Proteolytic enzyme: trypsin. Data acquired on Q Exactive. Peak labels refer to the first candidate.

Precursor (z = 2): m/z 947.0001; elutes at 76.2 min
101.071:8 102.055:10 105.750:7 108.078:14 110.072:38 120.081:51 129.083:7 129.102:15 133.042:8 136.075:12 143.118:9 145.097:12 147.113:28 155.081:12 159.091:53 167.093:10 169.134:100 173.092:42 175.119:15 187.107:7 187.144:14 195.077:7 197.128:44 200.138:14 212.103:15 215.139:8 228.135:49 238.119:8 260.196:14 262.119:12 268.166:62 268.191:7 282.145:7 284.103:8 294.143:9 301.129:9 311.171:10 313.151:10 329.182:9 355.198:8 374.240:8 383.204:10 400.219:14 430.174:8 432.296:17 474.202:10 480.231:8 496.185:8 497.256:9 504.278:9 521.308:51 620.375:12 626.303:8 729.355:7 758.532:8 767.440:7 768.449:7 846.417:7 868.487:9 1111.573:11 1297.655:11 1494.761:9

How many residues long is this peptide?
Residue count: 16.

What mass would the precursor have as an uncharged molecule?
Taking the proton mass 1.00728 off the m/z and then multiplying by 2 gives 1891.986 Da.

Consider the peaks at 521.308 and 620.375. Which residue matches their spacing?
Observed difference: 99.067. Matching residue: valine (V). Residue mass: 99.068.

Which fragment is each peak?
mz,ion
147.113,y1 +K
260.196,y2 +L
374.240,y3 +N
521.308,y4 +F
620.375,y5 +V
767.440,y6 +F
868.487,y7 +T
1111.573,y9 +NE
1297.655,y10 +W
173.092,b2 +AT
400.219,b4 +LN
129.102,y1-H2O
504.278,y4-NH3
155.081,b2-H2O
268.166,b3-H2O
145.097,a2
311.171,int(NPV)
329.182,int(TLN)
383.204,int(PVW)
430.174,int(WNE)
102.055,imm. E
120.081,imm. F
159.091,imm. W

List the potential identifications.
#1 ATLNPVWNETFVFNLK | 99%

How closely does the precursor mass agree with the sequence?
The calculated value is m/z 946.9989, and the resulting error is +1.3 ppm.